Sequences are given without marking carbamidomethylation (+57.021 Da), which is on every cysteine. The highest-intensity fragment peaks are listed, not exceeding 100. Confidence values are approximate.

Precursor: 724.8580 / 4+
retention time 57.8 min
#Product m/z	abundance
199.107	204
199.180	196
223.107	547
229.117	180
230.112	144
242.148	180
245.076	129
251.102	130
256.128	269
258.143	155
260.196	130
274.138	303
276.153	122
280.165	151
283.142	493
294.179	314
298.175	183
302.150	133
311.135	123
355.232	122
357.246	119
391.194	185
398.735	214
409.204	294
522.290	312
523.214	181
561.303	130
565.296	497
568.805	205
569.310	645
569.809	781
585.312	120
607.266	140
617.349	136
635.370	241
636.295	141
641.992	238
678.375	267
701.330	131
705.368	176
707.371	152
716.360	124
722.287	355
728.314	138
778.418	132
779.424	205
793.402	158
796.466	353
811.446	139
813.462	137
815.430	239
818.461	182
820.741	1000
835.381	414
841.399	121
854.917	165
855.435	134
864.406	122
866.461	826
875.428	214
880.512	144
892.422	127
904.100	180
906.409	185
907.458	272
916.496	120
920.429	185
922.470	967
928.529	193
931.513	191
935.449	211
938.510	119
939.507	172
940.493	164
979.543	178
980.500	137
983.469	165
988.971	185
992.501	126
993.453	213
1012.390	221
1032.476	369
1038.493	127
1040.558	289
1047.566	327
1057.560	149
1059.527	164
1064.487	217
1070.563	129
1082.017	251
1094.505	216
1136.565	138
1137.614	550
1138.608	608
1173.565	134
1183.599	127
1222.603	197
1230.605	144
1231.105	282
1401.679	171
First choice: SVSYPSLVSHMTSSFLNHPVFTMAEK, 0.90
Elemental formula: C130H198N32O39S2
Monoisotopic mass: 2895.3935 Da
Precursor mass error: +3.2 ppm
Share of listed intensity explained: 24%
Backbone bonds with an ion: 12 of 25
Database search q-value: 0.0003
Taxon: Canis lupus
Fragment assignments: y2+ at 276.153; y8+ at 922.470; y9+ at 1059.527; y10+ at 1173.565; y15++ at 854.917; y16++ at 920.429; y17++ at 988.971; y18++ at 1032.476; y19++ at 1082.017; y22++ at 1230.605; y22+++ at 820.741; y24+++ at 904.100; b3+ at 274.138; y2-H2O+ at 258.143; b3-H2O+ at 256.128; b7-H2O+ at 716.360; b8-H2O+ at 815.430; b12-H2O++ at 636.295; internal-PSL-H2O at 280.165; internal-PSL at 298.175; y22++ isotope at 1231.105
Likely also present: FADDTYTESYISTIGVDFK [z=3] - y2+ at 294.179; y3+ at 409.204; y5+ at 565.296; y6+ at 678.375; y7+ at 779.424; y8+ at 866.461; y9+ at 979.543

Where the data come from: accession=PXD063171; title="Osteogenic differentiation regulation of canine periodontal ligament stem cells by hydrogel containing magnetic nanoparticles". Sample source (organism): Canis lupus lupus. Experimental condition: material: periodontal ligament stem cells. Proteolysis was carried out with trypsin. Instrument for these spectra: Q Exactive.